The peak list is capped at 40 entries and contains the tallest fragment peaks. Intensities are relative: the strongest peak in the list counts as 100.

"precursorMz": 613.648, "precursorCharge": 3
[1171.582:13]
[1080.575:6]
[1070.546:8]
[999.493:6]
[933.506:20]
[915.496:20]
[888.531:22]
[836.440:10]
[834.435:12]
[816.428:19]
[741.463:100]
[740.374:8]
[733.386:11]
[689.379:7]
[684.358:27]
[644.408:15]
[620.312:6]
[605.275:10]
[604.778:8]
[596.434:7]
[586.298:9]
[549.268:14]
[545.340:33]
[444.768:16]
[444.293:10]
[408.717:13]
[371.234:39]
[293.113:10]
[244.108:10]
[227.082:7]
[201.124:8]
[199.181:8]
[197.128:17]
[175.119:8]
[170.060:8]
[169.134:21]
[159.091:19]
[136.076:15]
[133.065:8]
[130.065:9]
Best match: WGVEPVTAYFTHYLR
Conf.: almost certain, 99%
Runners-up: none found
Chemical formula: C89H123N21O22
Calculated monoisotopic mass: 1837.9152 Da
Explained intensity: 23%
Backbone bonds with an ion: 8 of 14
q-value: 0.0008
Protein match: Dol-P-Man:Man(7)GlcNAc(2)-PP-Dol alpha-1,6-mannosyltransferase (ALG12, P53730)
Organism: Saccharomyces cerevisiae
Residues the ladder does not order: W1-G2, V3-E4, P5-V6, T11-L14
What each peak is:
m/z 175.119: y1 +R
m/z 689.379: y5
m/z 836.440: y6 +F
m/z 999.493: y7 +Y
m/z 1070.546: y8 +A
m/z 1171.582: y9 +T
m/z 586.298: y9²⁺
m/z 684.358: y11²⁺ +PV
m/z 244.108: b2 +WG
m/z 740.374: y12-NH3²⁺
m/z 136.076: imm(Y)
m/z 159.091: imm(W)

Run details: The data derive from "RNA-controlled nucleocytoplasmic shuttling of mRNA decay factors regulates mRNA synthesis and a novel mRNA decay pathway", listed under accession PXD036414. The sample under study is from Saccharomyces cerevisiae. FLAG-tagged Xrn1 interactome affinity purified from yeast, separated by SDS-PAGE, in-gel trypsin digestion, LC-MS/MS on Q Exactive. Recorded for this sample: treatment: anti-FLAG pull-down (bait Xrn1-FLAG); extract: SDS-PAGE in-gel tryptic digest. Proteins were proteolysed with trypsin. The measurements used Q Exactive as the mass spectrometer and HCD for fragmentation.